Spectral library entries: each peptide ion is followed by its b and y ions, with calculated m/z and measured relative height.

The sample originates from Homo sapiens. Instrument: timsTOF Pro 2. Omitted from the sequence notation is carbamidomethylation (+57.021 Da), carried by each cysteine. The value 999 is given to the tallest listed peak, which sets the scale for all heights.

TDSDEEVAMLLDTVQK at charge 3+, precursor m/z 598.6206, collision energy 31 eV
[275.171, 375](y2)  [304.114, 340](b3)  [352.203, 999](y6^2)  [419.141, 590](b4)  [475.287, 397](y4)
[548.183, 136](b5)  [590.314, 114](y5)  [677.226, 477](b6)  [703.398, 500](y6)  [776.294, 465](b7)
[816.483, 488](y7)  [847.332, 272](b8)  [947.523, 250](y8)

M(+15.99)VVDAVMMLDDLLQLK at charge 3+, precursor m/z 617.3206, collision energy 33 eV
[346.180, 614](b3)  [388.255, 300](y3)  [461.206, 585](b4)  [532.244, 999](b5)  [614.424, 500](y5)
[631.312, 314](b6)  [729.451, 599](y6)  [762.352, 528](b7)  [844.477, 642](y7)  [1006.477, 514](b9)

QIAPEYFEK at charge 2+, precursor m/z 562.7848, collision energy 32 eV
[242.150, 150](b2)  [276.155, 342](y2)  [313.187, 999](b3)  [423.224, 356](y3)  [586.287, 315](y4)
[715.330, 671](y5)  [812.383, 520](y6)  [883.420, 684](y7)

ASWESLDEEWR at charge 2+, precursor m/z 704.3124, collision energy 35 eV
[345.156, 602](b3)  [361.198, 474](y2)  [474.198, 551](b4)  [490.241, 384](y3)  [561.230, 538](b5)
[619.283, 346](y4)  [734.310, 999](y5)  [847.394, 563](y6)  [934.427, 615](y7)  [1063.469, 128](y8)

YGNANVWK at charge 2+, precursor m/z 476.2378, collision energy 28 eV
[221.092, 97](b2)  [333.192, 401](y2)  [335.135, 237](b3)  [406.172, 170](b4)  [432.261, 154](y3)
[520.215, 226](b5)  [546.303, 178](y4)  [617.341, 272](y5)  [619.283, 59](b6)  [731.383, 350](y6)
[788.405, 999](y7)

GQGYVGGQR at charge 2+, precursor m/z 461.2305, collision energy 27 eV
[243.109, 266](b3)  [303.178, 191](y2)  [360.199, 225](y3)  [406.172, 316](b4)  [417.220, 566](y4)
[505.241, 391](b5)  [516.289, 624](y5)  [679.352, 316](y6)  [736.374, 999](y7)

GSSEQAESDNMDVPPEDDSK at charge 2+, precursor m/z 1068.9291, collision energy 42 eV
[489.194, 360](b5)  [689.274, 103](b7)  [690.294, 505](y6)  [776.306, 103](b8)  [787.347, 999](y7)
[886.415, 216](y8)  [1448.585, 113](y13)

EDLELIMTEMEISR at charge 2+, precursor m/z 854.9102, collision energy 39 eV
[245.077, 590](b2)  [262.151, 325](y2)  [358.161, 628](b3)  [375.235, 159](y3)  [487.203, 674](b4)
[504.278, 295](y4)  [600.288, 999](b5)  [635.318, 348](y5)  [713.372, 613](b6)  [764.361, 242](y6)
[844.412, 220](b7)  [865.408, 538](y7)  [996.449, 568](y8)  [1074.502, 76](b9)  [1109.533, 288](y9)
[1222.617, 212](y10)

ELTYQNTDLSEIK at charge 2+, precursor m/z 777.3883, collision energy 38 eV
[243.134, 509](b2)  [260.197, 999](y2)  [344.182, 245](b3)  [389.239, 460](y3)  [476.271, 450](y4)
[507.245, 401](b4)  [589.356, 441](y5)  [635.304, 98](b5)  [704.383, 382](y6)  [805.430, 353](y7)
[919.473, 696](y8)  [965.421, 372](b8)  [1047.532, 215](y9)  [1210.595, 362](y10)